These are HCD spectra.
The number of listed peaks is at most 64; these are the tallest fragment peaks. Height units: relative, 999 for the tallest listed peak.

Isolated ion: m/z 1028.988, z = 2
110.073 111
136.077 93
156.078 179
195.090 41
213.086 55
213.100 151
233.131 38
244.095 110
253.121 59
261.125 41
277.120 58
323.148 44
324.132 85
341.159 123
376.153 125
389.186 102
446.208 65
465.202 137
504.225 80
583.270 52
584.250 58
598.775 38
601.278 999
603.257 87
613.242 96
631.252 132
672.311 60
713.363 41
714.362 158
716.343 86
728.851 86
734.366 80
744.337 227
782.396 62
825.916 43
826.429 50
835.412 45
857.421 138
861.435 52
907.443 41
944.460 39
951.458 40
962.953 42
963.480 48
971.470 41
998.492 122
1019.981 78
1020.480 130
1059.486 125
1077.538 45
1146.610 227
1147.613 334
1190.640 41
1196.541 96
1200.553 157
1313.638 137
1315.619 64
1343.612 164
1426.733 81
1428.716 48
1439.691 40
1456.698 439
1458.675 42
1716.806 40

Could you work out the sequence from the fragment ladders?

Neutral mass 2055.961 Da (precursor m/z 1028.988, 2+).

Reading the y ions from the C-terminus, with water plus a proton (19.018) as the start:
y1 156.078: +137.060 = H
y2 213.100: +57.022 = G
y3 341.159: +128.059 = Q
y4 504.225: +163.066 = Y
y5 601.278: +97.053 = P
y6 714.362: +113.084 = L/I
y7 861.435: +147.073 = F
y8 998.492: +137.057 = H
y10 1200.553: +202.061 = a gap that could be A + M, or D + S
y11 1313.638: +113.085 = L/I
y12 1426.733: +113.095 = L/I
Delta (MH+ - last y): 630.24 = a stretch that the mass alone does not identify

Take a proton (1.007) as the start and read the b series from the N-terminus:
b2 244.095: +243.088 = a gap that could be D + Q, or E + N, or G + W
b ion 631.252: +387.157 = a stretch that the mass alone does not identify
b ion 744.337: +113.085 = L/I
b ion 857.421: +113.084 = L/I
b ion 944.460: +87.039 = S
b ion 1059.486: +115.026 = D
b ion 1196.541: +137.055 = H
b ion 1343.612: +147.071 = F
b ion 1456.698: +113.086 = L/I
b ion 1716.806: +260.108 = a gap that could be L/I + M(+15.99), or P + Y
From the end of the b ladder to the whole peptide (MH+, less water): 322.15 = a stretch that the mass alone does not identify

Reading, N- to C-terminus: <gap 243.088><gap 387.157>LLSDHFLPYQGH (unresolved stretches are given as masses). Each L may be isoleucine.

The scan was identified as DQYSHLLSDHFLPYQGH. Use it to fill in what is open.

Gap 243.088 -> DQ (243.086)
Gap 387.157 -> YSH (387.154)
The whole peptide comes to 2055.944 Da, against 2055.961 measured.

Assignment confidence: high, 99%
Peaks accounted for: H immonium = 110.073 | Y immonium = 136.077 | y1 = 156.078 | y2-H2O = 195.090 | y2 = 213.100 | PY-CO internal = 233.131 | b2 = 244.095 | PY internal = 261.125 | y3-H2O = 323.148 | y3-NH3 = 324.132 | y3 = 341.159 | PYQ internal = 389.186 | PYQG internal = 446.208 | y4 = 504.225 | y5-NH3 = 584.250 | b10++ = 598.775 | y5 = 601.278 | a5 = 603.257 | b5-H2O = 613.242 | b5 = 631.252 | b11++ = 672.311 | y6 = 714.362 | a6 = 716.343 | b12++ = 728.851 | b6 = 744.337 | y13++ = 782.396 | y14++ = 825.916 | b7 = 857.421 | y7 = 861.435 | y15++ = 907.443 | b8 = 944.460 | b16++ = 951.458 | y16-NH3++ = 962.953 | y16++ = 971.470 | y8 = 998.492 | precursor-H2O++ = 1019.981 | precursor-NH3++ = 1020.480 | b9 = 1059.486 | b10 = 1196.541 | y10 = 1200.553 | y11 = 1313.638 | a11 = 1315.619 | b11 = 1343.612 | y12 = 1426.733 | b12 = 1456.698 | b14 = 1716.806